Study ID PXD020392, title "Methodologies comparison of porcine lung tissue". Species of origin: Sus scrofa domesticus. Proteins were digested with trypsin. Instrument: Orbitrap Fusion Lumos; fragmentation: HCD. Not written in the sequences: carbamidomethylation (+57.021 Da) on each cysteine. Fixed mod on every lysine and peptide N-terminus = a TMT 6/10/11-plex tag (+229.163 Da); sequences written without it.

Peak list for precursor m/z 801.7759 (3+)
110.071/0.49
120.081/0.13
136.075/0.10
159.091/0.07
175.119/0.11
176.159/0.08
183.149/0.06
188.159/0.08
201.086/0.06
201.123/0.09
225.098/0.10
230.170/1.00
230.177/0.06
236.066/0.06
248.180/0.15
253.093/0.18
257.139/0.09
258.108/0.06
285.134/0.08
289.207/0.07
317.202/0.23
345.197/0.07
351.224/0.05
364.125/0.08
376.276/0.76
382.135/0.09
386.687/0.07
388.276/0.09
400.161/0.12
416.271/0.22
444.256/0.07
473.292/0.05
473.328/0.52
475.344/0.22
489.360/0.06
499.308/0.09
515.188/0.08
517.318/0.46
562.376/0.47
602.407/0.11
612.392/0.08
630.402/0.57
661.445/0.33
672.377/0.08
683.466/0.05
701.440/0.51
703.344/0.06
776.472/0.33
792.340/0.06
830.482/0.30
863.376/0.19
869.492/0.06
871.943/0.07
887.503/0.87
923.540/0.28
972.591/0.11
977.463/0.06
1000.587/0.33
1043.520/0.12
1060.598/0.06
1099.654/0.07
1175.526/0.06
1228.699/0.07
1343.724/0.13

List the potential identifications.
* SVTLAEGLVEDHFDVSVK (99%)

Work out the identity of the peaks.
imm H at 110.071; imm F at 120.081; internal-AE at 201.086; internal-VT at 201.123; internal-DH-CO at 225.098; whole tag at 230.170; internal-DH at 253.093; internal-HF-CO at 257.139; internal-AEG at 258.108; internal-HF at 285.134; a(1) at 289.207; b(1) at 317.202; internal-EDH-H2O at 364.125; y(1) at 376.276; internal-EDH at 382.135; a(2) at 388.276; internal-DHF at 400.161; b(2) at 416.271; y(2) at 475.344; b(3)-H2O at 499.308; internal-DHFD at 515.188; b(3) at 517.318; y(3) at 562.376; a(4) at 602.407; b(4)-H2O at 612.392; b(4) at 630.402; y(4) at 661.445; b(5) at 701.440; y(5) at 776.472; b(6) at 830.482; b(7)-H2O at 869.492; b(14)²⁺ at 871.943; b(7) at 887.503; y(6) at 923.540; a(8) at 972.591; b(8) at 1000.587; y(7) at 1060.598; b(9) at 1099.654; b(10) at 1228.699; b(11) at 1343.724